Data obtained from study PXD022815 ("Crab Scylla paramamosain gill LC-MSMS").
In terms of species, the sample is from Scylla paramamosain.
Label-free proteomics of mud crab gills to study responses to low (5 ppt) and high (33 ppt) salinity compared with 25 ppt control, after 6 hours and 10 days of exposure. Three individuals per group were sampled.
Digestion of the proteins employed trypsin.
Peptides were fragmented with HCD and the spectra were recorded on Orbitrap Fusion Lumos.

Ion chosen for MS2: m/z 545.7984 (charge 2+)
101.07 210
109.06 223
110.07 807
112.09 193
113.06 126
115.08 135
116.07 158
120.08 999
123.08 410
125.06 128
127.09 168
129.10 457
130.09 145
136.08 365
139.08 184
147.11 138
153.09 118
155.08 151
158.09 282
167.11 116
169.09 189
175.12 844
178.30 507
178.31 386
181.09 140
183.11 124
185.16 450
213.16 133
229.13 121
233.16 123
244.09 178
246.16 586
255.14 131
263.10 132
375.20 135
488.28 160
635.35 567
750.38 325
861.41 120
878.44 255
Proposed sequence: VLQDFLEAR (99%)
Precursor error: +0.4 ppm
Intensity explained: 51%
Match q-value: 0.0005
Source protein: Uncharacterized protein (O3P69_013898, A0AAW0SS50)
Position in protein: 591-599
Organism: Scylla paramamosain
Observed mass: 1089.582 Da
Residues the ladder does not order: V1-L2
Fragment annotation:
m/z 175.12: y1 +R
m/z 246.16: y2 +A
m/z 375.20: y3 +E
m/z 488.28: y4 +L
m/z 635.35: y5 +F
m/z 750.38: y6 +D
m/z 878.44: y7 +Q
m/z 213.16: b2 +VL
m/z 158.09: y1-NH3
m/z 229.13: y2-NH3
m/z 861.41: y7-NH3
m/z 185.16: a2
m/z 244.09: internal QD
m/z 263.10: internal DF
m/z 101.07: Q immonium
m/z 112.09: R-NH3 immonium
m/z 120.08: F immonium